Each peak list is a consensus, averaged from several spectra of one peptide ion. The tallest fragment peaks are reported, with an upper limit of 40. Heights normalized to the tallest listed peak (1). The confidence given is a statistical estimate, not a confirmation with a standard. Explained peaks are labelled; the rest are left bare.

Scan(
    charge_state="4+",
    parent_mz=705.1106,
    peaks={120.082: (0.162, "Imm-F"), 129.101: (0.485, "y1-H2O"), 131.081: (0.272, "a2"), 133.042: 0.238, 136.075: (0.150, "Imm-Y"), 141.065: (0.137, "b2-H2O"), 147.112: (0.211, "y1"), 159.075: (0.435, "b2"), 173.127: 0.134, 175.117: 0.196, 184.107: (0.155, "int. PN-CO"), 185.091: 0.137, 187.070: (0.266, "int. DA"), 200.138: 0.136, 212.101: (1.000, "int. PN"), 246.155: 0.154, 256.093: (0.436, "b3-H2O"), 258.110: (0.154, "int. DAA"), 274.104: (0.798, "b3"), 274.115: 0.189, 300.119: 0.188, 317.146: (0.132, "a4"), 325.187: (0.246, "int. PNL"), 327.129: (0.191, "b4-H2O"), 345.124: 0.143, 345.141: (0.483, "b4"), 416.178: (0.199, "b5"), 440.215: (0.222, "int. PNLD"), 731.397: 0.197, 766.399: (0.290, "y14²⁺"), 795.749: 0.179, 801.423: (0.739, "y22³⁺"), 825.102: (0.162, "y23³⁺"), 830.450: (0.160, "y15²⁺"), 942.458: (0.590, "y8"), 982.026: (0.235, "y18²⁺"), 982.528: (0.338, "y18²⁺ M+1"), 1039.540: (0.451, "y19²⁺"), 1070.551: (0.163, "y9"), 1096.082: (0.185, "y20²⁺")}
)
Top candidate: ASDAAPNLDGFVKPGAHVKPGETFTYK (confidence 90%)
Modified residues: none | Calculated monoisotopic mass: 2816.4133 Da | Intensity explained: 83% | Backbone bonds with an ion: 12 of 26 | Residues whose order the peaks leave open: A1-S2, P6-N7, G10-V12, P14-V18, P20-Y26

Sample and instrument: Species of origin: Homo sapiens. Fragmented by HCD.